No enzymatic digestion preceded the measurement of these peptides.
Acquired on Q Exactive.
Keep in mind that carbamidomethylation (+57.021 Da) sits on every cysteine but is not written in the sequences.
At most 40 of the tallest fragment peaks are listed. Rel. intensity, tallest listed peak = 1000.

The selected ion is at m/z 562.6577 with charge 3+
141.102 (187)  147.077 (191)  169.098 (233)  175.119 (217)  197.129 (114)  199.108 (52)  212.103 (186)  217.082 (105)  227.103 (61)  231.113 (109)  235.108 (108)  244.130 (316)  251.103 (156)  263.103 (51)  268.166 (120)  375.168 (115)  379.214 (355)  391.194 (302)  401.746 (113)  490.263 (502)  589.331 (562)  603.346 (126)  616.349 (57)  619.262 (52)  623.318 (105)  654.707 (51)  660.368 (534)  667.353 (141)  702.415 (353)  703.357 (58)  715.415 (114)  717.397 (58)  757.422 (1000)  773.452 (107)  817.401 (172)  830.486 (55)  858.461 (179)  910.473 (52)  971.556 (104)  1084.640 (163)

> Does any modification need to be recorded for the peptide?
Nope.

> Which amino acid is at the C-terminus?
R = arginine.

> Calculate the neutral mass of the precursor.
1684.951 Da; that is (m/z − 1.00728) times 3.

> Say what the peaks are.
y1 +R at 175.119; y3 +SE at 391.194; y4 +V at 490.263; y5 +V at 589.331; y6 +A at 660.368; y7 +P at 757.422; y7^2 at 379.214; y9 +IT at 971.556; y10 +L at 1084.640; b2 +VP at 197.129; b6 at 715.415; PA-CO internal at 141.102; PA internal at 169.098; TP internal at 199.108; PN internal at 212.103; SE internal at 217.082; PAV internal at 268.166; PNY internal at 375.168; PNYKL internal at 616.349

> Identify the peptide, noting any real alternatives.
VPNYKLITPAVVSER 99%

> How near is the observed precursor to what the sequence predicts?
Computed m/z 562.6577, giving 0.0 ppm error.